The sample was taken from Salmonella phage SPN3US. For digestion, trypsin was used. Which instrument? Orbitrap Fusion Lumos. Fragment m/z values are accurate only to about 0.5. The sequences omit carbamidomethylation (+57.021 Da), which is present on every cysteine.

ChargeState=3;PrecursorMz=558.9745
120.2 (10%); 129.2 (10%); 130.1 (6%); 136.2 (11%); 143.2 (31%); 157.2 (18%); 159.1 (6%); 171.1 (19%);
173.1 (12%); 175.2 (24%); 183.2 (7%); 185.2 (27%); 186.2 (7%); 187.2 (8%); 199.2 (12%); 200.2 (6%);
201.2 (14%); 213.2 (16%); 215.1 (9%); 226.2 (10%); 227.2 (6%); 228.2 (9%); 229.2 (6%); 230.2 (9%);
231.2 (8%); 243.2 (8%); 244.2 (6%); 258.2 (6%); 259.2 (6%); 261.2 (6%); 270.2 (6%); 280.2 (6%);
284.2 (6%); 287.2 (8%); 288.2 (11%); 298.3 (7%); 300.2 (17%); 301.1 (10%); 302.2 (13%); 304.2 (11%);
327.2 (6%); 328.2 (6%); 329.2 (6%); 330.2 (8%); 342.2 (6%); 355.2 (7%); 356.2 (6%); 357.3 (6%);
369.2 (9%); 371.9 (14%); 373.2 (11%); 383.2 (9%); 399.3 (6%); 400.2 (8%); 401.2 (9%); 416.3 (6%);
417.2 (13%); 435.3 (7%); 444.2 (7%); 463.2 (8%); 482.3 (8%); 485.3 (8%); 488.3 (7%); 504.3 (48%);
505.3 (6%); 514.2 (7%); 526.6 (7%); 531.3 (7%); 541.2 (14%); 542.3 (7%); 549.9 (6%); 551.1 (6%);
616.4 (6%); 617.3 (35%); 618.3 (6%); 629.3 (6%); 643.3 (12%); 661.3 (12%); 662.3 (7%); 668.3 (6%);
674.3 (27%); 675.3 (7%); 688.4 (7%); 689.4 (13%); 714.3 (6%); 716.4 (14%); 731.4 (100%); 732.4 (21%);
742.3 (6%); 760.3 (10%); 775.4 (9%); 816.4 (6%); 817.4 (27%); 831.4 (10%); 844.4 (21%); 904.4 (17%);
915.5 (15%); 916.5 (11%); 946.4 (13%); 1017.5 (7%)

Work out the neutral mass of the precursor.
Neutral mass = 3 × (m/z − 1.00728) = 1673.902 Da.

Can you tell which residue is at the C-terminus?
Arginine, i.e. R.

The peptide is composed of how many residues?
Its length is 16 residues.

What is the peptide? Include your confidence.
LADYPTVAIGGISLER (confidence 99%)

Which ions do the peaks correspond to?
136.2: immonium Y | 157.2: a2 or y1-H2O | 175.2: y1 | 185.2: b2 | 287.2: y2-NH3 | 300.2: b3 | 304.2: y2 | 400.2: y3-NH3 | 416.3: b8^2 | 417.2: y3 | 463.2: b4 | 504.3: y4 | 505.3: y4 isotope | 617.3: y5 | 618.3: y5 isotope | 643.3: b6-H2O | 661.3: b6 | 674.3: y6 | 675.3: y6 isotope | 688.4: y13^2 | 714.3: y7-NH3 | 731.4: y7 | 760.3: b7 | 831.4: b8 | 844.4: y8 | 915.5: y9